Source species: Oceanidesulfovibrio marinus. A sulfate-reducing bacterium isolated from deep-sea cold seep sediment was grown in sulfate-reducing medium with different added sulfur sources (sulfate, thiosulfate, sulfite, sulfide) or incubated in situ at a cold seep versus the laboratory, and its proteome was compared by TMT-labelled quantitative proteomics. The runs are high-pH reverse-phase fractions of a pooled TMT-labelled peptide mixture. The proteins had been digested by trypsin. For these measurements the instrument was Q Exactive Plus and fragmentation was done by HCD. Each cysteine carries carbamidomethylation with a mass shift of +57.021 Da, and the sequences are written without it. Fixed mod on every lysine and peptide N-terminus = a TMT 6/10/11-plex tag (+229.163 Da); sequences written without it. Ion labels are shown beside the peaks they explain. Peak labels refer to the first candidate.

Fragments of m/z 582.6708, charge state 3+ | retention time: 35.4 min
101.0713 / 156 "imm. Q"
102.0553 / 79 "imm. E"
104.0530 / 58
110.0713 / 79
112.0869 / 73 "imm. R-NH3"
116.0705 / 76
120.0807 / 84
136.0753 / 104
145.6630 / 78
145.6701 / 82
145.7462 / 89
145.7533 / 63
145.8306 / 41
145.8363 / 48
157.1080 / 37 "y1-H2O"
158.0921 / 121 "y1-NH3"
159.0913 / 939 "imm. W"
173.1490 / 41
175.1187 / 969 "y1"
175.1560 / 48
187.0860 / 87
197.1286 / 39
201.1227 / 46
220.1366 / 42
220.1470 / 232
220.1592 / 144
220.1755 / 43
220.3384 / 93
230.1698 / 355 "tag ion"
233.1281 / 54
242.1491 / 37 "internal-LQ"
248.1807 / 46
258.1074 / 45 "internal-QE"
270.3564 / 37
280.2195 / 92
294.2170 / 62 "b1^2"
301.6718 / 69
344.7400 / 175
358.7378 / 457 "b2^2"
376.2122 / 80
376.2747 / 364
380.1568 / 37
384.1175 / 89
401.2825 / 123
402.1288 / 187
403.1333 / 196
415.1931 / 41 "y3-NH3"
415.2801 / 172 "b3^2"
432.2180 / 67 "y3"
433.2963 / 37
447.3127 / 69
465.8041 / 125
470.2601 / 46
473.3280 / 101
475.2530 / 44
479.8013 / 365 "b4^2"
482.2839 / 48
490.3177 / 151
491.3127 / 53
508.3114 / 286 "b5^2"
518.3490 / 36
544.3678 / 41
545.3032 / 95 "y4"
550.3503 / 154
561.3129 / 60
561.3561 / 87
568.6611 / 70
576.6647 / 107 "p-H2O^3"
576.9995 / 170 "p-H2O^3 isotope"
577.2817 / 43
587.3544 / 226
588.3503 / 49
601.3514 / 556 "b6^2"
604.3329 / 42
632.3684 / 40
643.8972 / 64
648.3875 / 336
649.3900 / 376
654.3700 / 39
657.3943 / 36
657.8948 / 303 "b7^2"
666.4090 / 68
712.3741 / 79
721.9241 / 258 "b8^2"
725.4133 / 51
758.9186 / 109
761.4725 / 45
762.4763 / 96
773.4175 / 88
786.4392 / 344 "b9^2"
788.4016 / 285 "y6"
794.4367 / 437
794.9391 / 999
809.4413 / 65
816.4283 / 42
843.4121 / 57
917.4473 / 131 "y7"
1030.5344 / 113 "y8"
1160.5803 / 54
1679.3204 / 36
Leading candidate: KELEGWLQER, high, 99%
Mods: only the fixed ones; Theoretical neutral mass: 1744.9878 Da; Precursor error: +1.6 ppm; Protein: Amino acid ABC transporter substrate-binding protein (DQK91_17565, A0A6P1ZCS0); Residues: 253-262; Species: Oceanidesulfovibrio marinus; Order not shown by the fragments: none
Looks chimeric with: M[+15.9949]NIGQIMETHLGR (3+, m/z 582.31): y4 at 482.2839, b3 at 604.3329, y6 at 712.3741, y7 at 843.4121